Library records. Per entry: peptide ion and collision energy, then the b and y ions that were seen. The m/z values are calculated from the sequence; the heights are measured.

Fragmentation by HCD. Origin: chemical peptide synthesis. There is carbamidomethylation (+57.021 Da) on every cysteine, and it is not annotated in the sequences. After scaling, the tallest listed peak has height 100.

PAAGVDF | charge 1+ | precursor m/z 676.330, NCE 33
(166.086,6) (y1+)
(169.097,46) (b2+)
(240.134,48) (b3+)
(281.113,29) (y2+)
(297.156,100) (b4+)
(380.182,3) (y3+)
(396.224,36) (b5+)
(437.203,2) (y4+)
(508.240,7) (y5+)
(511.251,32) (b6+)
(579.277,2) (y6+)

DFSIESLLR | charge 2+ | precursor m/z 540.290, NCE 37
(175.119,28) (y1+)
(263.103,38) (b2+)
(288.203,8) (y2+)
(350.135,15) (b3+)
(401.287,7) (y3+)
(488.319,50) (y4+)
(617.362,91) (y5+)
(730.446,36) (y6+)
(817.478,100) (y7+)

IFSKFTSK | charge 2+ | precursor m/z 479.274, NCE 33
(147.113,45) (y1+)
(234.145,9) (y2+)
(261.160,14) (b2+)
(305.682,3) (y5++)
(335.193,17) (y3+)
(348.192,4) (b3+)
(349.198,5) (y6++)
(422.732,28) (y7++)
(482.261,25) (y4+)
(610.356,15) (y5+)
(697.388,100) (y6+)
(844.456,63) (y7+)